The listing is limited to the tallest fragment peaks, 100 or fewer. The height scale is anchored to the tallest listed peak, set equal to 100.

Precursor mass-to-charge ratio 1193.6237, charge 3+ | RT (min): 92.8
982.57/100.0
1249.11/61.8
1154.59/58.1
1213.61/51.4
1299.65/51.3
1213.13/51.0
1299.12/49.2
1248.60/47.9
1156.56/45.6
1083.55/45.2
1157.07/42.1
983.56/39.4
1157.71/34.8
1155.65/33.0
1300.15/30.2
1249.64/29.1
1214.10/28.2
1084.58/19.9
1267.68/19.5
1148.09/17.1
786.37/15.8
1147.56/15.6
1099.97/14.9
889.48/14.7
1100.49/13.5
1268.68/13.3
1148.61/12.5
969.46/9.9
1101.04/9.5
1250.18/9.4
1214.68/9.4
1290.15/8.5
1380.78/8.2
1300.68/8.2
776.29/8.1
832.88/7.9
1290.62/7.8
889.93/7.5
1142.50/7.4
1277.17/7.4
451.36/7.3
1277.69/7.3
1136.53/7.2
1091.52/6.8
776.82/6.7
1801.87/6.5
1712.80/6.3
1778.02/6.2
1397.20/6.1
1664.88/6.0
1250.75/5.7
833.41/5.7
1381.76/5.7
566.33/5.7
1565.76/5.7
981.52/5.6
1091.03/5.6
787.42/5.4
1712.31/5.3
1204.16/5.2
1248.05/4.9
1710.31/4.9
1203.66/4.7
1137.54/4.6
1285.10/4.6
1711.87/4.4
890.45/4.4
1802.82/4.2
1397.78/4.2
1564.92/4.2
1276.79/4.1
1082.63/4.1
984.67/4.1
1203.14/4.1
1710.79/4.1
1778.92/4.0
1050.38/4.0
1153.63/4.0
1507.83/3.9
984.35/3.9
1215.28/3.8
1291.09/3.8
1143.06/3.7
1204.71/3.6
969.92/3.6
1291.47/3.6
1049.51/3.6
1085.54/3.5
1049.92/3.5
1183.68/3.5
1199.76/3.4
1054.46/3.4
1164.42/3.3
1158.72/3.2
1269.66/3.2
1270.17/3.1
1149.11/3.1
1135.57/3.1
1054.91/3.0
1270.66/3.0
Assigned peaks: {"451.36": "y1+", "786.37": "y4+", "982.57": "y6+", "1083.55": "y7+", "1154.59": "y8+", "1267.68": "y9+", "1380.78": "y10+", "1801.87": "y13+", "776.29": "b7++", "1664.88": "b8+", "832.88": "b8++", "1778.02": "b9+", "969.46": "b10++", "1049.51": "b11++", "1099.97": "b12++", "1156.56": "b13++", "1213.61": "b14++", "1249.11": "b15++", "1299.65": "b16++", "1397.20": "b18++", "1564.92": "b21++", "1147.56": "b13-H2O++", "1290.15": "b16-H2O++", "889.48": "b9++ or b4+", "787.42": "y4+ M+1", "983.56": "y6+ M+1", "1084.58": "y7+ M+1", "1155.65": "y8+ M+1", "1268.68": "y9+ M+1", "1381.76": "y10+ M+1", "1778.92": "b9+ M+1", "1802.82": "y13+ M+1"}
Top hit: (+304.21)-C(+57.02)TC(+57.02)YK(+304.21)TEIIC(+57.02)C(+57.02)TLIATPVGYDK(+304.21)
Certainty: 99%
Theoretical neutral mass: 3577.8474 Da | Error: +0.5 ppm | Share of listed intensity explained: 52% | Neutral mass: 3577.849 Da | Order not shown by the fragments: C1-E7, P17-V18, G19-D21

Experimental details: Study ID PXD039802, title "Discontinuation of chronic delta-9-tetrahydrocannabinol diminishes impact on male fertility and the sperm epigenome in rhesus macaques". Sample origin: Macaca mulatta. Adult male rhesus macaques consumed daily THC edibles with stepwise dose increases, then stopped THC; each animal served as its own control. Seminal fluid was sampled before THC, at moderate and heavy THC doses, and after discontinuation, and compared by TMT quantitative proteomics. The sample: run type: fraction series; material: seminal fluid; mixed conditions: pre-THC, moderate THC, heavy THC and post-discontinuation samples plus pooled reference. Cleaved with trypsin. The experiment used Orbitrap Fusion as its mass spectrometer. Fragment tolerance: 0.5 m/z.